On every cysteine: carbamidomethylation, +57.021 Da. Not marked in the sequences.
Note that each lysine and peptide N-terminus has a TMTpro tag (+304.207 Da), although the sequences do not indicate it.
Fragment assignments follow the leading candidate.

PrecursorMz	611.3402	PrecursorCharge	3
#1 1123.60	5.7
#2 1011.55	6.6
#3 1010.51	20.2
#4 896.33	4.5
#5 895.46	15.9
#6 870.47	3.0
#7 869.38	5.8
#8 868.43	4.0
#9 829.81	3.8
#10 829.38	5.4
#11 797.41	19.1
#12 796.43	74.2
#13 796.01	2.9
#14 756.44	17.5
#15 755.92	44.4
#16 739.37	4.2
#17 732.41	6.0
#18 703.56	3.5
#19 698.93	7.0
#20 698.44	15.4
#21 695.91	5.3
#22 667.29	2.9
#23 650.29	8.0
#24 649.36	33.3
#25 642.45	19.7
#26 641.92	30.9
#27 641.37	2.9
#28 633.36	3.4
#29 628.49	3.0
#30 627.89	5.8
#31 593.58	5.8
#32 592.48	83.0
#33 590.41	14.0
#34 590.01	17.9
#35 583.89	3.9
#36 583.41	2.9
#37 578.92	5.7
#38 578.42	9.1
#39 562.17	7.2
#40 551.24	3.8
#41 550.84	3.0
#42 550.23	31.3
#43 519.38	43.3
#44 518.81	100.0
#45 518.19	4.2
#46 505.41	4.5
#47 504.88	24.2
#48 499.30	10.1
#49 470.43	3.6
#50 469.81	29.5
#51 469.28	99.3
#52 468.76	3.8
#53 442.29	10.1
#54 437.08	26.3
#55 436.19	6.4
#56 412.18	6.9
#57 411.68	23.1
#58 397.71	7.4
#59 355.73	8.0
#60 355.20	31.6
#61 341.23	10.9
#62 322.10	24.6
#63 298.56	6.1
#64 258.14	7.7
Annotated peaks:
  322.10 y2 +M[Oxidation]R
  437.08 y3 +D
  550.23 y4 +L
  649.36 y5 +V
  796.43 y6 +F
  895.46 y7 +V
  1010.51 y8 +D
  1123.60 y9 +L
  667.29 y11 2+ +PL
  695.91 y12 2+ +G
  442.29 b1 +H
  499.30 b2 +G
  355.20 b4 2+ +PL
  411.68 b5 2+ +L
  469.28 b6 2+ +D
  518.81 b7 2+ +V
  592.48 b8 2+ +F
  641.92 b9 2+ +V
  698.44 b10 2+ +L
  755.92 b11 2+ +D
  829.38 b12 2+ +M[Oxidation]
  578.42 b3-H2O
  650.29 y5 isotope
  797.41 y6 isotope
  896.33 y7 isotope
  1011.55 y8 isotope
Plausible peptides: {"HGPLLDVFVLDM[Oxidation]R": 0.99}
Monoisotopic mass: 1830.9987 Da
Share of listed intensity explained: 70%
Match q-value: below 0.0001
From protein: Putative secreted alkaline phosphatase (KY5_0421, A0A291Q135)
Position in protein: 313-325
Organism: Streptomyces formicae

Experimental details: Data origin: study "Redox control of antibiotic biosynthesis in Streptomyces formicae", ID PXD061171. Sample organism: Streptomyces formicae. Conditions of this sample: material: whole-cell biomass; medium: SFM agar; time: 5 days growth. Proteins were digested with trypsin. Instrument used: Orbitrap Eclipse. Fragmentation used: CID. Expect fragment mass errors of up to 0.5 m/z.